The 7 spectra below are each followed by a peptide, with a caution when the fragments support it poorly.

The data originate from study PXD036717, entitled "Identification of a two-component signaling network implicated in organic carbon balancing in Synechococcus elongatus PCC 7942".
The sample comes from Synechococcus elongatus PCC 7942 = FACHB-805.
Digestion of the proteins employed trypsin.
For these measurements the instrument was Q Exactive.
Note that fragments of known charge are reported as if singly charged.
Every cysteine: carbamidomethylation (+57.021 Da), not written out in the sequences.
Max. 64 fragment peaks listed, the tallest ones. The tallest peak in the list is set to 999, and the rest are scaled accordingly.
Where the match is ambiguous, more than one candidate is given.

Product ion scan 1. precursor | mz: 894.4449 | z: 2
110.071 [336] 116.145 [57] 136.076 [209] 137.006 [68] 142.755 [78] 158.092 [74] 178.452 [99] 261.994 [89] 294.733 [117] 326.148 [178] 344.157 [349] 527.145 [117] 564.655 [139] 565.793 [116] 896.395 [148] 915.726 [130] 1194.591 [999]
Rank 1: NASAIHPGYGFLAENAR (tentative)
Precursor neutral mass: 1786.875 Da
Marked peaks:
y11+	1194.591
b4+	344.157
b4-H2O+	326.148
a2+	158.092
imm(H)	110.071
imm(Y)	136.076

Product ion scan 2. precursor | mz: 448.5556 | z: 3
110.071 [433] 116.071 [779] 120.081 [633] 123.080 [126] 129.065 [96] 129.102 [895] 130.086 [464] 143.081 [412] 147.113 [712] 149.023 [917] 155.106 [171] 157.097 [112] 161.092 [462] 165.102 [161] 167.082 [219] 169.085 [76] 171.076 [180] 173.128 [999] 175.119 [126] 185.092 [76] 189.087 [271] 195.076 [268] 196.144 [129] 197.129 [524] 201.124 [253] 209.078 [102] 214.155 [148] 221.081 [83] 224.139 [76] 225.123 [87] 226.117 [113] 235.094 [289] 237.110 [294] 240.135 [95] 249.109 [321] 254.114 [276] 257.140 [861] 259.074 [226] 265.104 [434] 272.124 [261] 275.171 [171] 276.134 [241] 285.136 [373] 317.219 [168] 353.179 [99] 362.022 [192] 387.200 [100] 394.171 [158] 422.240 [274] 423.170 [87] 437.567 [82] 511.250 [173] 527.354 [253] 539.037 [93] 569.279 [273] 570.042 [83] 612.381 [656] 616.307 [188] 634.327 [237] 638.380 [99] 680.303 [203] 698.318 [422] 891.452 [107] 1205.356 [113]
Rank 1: STTVTGVEM[Oxidation]FQK (confident)
Share of listed intensity explained: 30%
Precursor neutral mass: 1342.645 Da
Marked peaks:
y1+	147.113
y2+	275.171
y3+	422.240
y4+	569.279
y5+	698.318
b2+	189.087
y1-H2O+	129.102
y1-NH3+	130.086
y5-H2O+	680.303
y8-CH4SO+	891.452
b2-H2O+	171.076
b3-H2O+	272.124
a2+	161.092
internal M[Oxidation]FQ	423.170
imm(F)	120.081

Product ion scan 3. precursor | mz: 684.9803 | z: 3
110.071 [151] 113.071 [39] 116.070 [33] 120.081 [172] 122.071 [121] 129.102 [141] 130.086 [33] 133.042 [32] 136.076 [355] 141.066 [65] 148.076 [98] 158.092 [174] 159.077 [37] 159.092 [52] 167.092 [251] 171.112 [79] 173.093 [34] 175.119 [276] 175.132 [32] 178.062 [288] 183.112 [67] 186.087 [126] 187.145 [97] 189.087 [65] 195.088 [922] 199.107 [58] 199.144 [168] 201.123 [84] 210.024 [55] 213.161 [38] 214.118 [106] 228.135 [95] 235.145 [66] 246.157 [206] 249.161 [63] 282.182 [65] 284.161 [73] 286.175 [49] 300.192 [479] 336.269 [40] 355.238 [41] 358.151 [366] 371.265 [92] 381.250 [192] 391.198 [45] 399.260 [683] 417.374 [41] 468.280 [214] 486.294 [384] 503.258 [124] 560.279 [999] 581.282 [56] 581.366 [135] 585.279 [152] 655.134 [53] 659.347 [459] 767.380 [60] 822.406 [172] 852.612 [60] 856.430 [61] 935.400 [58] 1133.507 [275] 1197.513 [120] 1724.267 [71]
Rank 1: GHYLNVTAPTCEEM[Oxidation]MKR (leaning); else GHYLNVTAPTCEEMM[Oxidation]KR (doubtful)
Precursor neutral mass: 2051.919 Da
Marked peaks (best match):
y1+	175.119
y9+	1197.513
b2+	195.088
b3+	358.151
b5+	585.279
b8+	856.430
y1-NH3+	158.092
y9-CH4SO+	1133.507
b7-H2O+	767.380
a2+	167.092
internal YLN	391.198
imm(H)	110.071
imm(C(cam))	133.042
imm(Y)	136.076

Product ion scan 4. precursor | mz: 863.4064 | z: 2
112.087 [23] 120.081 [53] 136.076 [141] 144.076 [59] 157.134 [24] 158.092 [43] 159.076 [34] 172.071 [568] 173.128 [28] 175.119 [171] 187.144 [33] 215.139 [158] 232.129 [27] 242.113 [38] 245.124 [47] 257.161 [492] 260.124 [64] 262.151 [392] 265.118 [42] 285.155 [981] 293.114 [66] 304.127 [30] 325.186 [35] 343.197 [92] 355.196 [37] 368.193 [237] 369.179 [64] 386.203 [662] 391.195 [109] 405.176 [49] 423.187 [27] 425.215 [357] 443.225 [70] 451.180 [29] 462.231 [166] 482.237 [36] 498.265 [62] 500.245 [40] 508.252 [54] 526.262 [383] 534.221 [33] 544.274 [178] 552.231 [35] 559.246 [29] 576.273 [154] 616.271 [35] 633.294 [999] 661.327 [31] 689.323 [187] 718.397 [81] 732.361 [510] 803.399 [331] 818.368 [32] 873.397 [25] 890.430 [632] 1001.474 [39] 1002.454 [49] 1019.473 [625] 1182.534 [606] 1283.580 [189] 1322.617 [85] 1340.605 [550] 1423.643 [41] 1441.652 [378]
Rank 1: [Gln->pyro-Glu]-QSPDIAQGVDTAQEQR (tentative)
Precursor neutral mass: 1724.798 Da
Marked peaks:
y1+	175.119
y6+	732.361
b14+	1423.643
y1-NH3+	158.092
imm(R-NH3)	112.087

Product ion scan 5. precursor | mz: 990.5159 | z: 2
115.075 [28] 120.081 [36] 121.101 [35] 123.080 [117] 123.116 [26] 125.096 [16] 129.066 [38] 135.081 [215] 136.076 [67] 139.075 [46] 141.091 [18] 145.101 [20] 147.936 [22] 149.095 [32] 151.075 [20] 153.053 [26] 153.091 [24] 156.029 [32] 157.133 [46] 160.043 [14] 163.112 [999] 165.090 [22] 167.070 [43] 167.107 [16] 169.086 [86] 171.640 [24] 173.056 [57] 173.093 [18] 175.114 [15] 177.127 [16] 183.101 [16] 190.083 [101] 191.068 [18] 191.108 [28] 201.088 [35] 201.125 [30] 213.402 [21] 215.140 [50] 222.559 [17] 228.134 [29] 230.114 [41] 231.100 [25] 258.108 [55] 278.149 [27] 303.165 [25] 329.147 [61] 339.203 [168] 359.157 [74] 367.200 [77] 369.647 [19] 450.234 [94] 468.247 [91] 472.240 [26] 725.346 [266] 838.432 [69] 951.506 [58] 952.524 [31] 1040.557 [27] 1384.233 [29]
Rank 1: [Gln->pyro-Glu]-QAAITQELLEVVAGAEALNG (fairly confident)
Share of listed intensity explained: 33%
Precursor neutral mass: 1979.017 Da
Marked peaks:
y2+	190.083
y3+	303.165
b4+	367.200
b5+	468.247
b7+	725.346
b8+	838.432
b9+	951.506
y2-NH3+	173.056
b5-H2O+	450.234
a4+	339.203
internal VAG	228.134
internal GAE	258.108
internal AGAE	329.147
internal TQE	359.157
internal ITQE	472.240

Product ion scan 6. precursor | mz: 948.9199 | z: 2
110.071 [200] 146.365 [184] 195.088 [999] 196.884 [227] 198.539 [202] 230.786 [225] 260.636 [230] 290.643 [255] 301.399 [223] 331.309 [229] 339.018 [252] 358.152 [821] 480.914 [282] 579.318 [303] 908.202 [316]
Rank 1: GHYLNVTAPTCEEM[Oxidation]MK (doubtful); else GHYLNVTAPTCEEMM[Oxidation]K (doubtful)
Precursor neutral mass: 1895.825 Da
Marked peaks (best match):
b2+	195.088
b3+	358.152
imm(H)	110.071

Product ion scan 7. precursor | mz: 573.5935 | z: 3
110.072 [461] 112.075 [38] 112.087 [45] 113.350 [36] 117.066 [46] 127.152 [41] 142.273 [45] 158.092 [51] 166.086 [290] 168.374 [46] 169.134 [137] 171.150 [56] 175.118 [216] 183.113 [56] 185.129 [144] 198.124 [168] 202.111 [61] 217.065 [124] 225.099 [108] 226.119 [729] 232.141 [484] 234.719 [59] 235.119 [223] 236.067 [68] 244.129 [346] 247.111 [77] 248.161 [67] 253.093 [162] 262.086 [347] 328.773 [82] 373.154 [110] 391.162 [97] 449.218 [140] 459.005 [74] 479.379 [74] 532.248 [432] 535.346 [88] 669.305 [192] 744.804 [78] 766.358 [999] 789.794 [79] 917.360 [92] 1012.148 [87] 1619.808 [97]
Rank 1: GSVM[Oxidation]NPVDHPHGGGEGR (fairly confident)
Share of listed intensity explained: 69%
Precursor neutral mass: 1717.759 Da
Marked peaks:
y1+	175.118
y2+	232.141
y6+	532.248
y7+	669.305
y8+	766.358
b3+	244.129
b4+	391.162
y1-NH3+	158.092
b3-H2O+	226.119
b4-H2O+	373.154
a2+	117.066
internal DH-CO	225.099
internal HP	235.119
internal VM[Oxidation]	247.111
internal DH	253.093
internal M[Oxidation]N	262.086
imm(H)	110.072
imm(R-NH3)	112.087